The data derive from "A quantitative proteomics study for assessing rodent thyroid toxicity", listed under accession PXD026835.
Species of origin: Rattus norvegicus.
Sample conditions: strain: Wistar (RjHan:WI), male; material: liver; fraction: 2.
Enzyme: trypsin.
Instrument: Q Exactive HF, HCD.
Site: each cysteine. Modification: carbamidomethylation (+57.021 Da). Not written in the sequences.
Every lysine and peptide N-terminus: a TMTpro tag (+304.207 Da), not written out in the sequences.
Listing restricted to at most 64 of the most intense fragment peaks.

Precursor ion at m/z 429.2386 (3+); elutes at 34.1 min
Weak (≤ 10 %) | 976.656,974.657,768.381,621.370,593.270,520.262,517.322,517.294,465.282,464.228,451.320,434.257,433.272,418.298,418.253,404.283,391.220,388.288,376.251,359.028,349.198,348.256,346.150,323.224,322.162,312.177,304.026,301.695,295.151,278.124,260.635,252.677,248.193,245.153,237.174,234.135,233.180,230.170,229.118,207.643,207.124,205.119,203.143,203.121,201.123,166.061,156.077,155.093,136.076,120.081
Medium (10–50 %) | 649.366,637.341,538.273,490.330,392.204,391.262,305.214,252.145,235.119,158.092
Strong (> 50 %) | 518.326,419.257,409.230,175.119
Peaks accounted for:
- y(1) +R, 175.119
- y(2) +H, 312.177
- y(3) +P, 409.230
- y(3)²⁺, 205.119
- y(4) +E, 538.273
- y(5) +V, 637.341
- y(6) +M, 768.381
- b(1) +N, 419.257
- b(2) +V, 518.326
- b(3) +M, 649.366
- y(1)-NH3, 158.092
- y(2)-NH3, 295.151
- y(3)-H2O, 391.220
- y(3)-NH3, 392.204
- y(4)-H2O, 520.262
- y(4)-H2O²⁺, 260.635
- a(1), 391.262
- a(2), 490.330
- a(3), 621.370
- internal VE-CO, 201.123
- internal PH-CO, 207.124
- internal VE, 229.118
- internal PH, 235.119
- intact tag, 305.214
Possible sequences:
  NVMVEPHR [very strong]
Monoisotopic mass: 1284.6933 Da; Error: +0.5 ppm; Explained intensity: 74%; Cleavages seen: 7 of 7; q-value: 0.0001; Protein: rRNA 2'-O-methyltransferase fibrillarin (Fbl, P22509); Protein's organism: Rattus norvegicus